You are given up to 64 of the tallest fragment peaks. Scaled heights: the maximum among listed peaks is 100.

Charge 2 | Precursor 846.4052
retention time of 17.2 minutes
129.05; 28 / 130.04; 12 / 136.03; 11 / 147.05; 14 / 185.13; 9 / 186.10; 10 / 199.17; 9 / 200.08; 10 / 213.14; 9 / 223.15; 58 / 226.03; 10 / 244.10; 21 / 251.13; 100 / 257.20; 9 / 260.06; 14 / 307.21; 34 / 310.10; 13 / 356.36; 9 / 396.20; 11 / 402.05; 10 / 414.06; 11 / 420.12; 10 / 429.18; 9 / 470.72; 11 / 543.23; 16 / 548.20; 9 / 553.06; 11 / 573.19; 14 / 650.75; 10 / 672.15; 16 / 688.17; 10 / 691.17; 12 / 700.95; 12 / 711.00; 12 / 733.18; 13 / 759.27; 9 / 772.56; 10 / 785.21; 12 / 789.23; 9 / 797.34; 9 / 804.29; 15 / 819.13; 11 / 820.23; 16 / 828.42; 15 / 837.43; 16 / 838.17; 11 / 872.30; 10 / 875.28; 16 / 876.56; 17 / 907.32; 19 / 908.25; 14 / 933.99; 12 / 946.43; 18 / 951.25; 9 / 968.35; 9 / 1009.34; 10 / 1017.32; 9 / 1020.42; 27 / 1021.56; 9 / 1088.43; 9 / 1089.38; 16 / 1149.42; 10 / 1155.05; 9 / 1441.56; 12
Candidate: HLYEELSSGQQLC[Carbamidomethyl]K (0.99)
Molecular formula: C72H114N20O25S | Precursor mass error: -1.5 ppm | Matched intensity: 50% | Bond coverage: 11 of 13 | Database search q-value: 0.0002 | From protein: LD21662p (anon-WO0172774.118, Q9VSW7) | Organism: Drosophila melanogaster | Order taken from the database: H1-L2, G9-Q10
What each peak is: 147.05 y1, 307.21 y2, 420.12 y3, 548.20 y4, 733.18 y6, 820.23 y7, 907.32 y8, 1020.42 y9, 1149.42 y10, 1441.56 y12, 251.13 b2, 414.06 b3, 543.23 b4, 672.15 b5, 785.21 b6, 872.30 b7, 129.05 y1-H2O, 396.20 b3-H2O, 223.15 a2, 837.43 p-H2O++, 136.03 imm(Y), 908.25 y8 13C, 1021.56 y9 13C

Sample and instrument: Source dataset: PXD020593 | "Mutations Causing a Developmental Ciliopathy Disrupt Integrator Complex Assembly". The study's record names Drosophila melanogaster and Homo sapiens. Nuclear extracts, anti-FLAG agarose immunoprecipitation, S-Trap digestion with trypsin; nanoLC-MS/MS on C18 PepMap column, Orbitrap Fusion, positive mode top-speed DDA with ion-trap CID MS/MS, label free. Enzyme used for proteolysis: trypsin. Acquired on Orbitrap Fusion. Fragment tolerance: 0.5 m/z.